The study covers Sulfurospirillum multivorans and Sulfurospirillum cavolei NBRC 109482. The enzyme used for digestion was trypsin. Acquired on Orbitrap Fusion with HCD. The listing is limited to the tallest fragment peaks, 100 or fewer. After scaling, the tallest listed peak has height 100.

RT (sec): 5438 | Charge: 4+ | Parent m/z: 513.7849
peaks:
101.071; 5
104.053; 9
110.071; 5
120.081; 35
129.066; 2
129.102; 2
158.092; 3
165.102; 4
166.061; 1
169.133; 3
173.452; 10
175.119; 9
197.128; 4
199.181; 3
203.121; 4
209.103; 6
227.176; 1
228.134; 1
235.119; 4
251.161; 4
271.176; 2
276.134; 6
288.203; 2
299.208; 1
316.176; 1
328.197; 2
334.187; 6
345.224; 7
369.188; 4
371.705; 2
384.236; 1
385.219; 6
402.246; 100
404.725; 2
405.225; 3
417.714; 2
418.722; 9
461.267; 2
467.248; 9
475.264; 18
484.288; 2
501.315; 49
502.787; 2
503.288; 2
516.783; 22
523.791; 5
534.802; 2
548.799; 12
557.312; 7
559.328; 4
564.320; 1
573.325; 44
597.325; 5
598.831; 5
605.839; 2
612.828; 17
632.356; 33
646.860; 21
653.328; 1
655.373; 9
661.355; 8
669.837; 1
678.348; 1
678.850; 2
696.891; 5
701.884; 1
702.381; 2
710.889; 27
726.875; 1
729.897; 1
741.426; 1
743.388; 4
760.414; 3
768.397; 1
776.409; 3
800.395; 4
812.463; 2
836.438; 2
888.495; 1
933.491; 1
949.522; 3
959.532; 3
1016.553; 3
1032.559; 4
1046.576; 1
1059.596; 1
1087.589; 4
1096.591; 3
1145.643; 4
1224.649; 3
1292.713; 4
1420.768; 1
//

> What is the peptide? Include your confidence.
VPHAGSIRDVIFQMVGGLR
Chance of being right: 0.99
Runners-up: none found

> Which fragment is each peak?
imm. Q 101.07; imm. M 104.05; imm. H 110.07; imm. F 120.08; internal AG 129.07; y1-NH3 158.09; a2 169.13; y1 175.12; b2 197.13; internal HA 209.10; internal GGL 228.13; internal PH 235.12; y5 2+ 251.16; y2-NH3 271.18; internal FQ 276.13; y2 288.20; b3-H2O 316.18; y3-NH3 328.20; b3 334.19; y3 345.22; y4-H2O 384.24; y4-NH3 385.22; y4 402.25; b4 405.23; b9 2+ 467.25; y5-NH3 484.29; y5 501.32; b10 2+ 516.78; b11-H2O 2+ 564.32; b11 2+ 573.33; y6 632.36; b12 2+ 646.86; b13-H2O 2+ 701.88; b13-NH3 2+ 702.38; b13 2+ 710.89; y7-NH3 743.39; y7 760.41; b14 2+ 776.41; b9 933.49; b10 1032.56; b11 1145.64; b12 1292.71; b13 1420.77

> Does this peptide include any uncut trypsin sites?
Yes; the enzyme missed 1, after R8.

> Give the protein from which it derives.
Inosine-5'-monophosphate dehydrogenase (guaB, A0AA86DYY9, Sulfurospirillum multivorans), residues 416 to 434.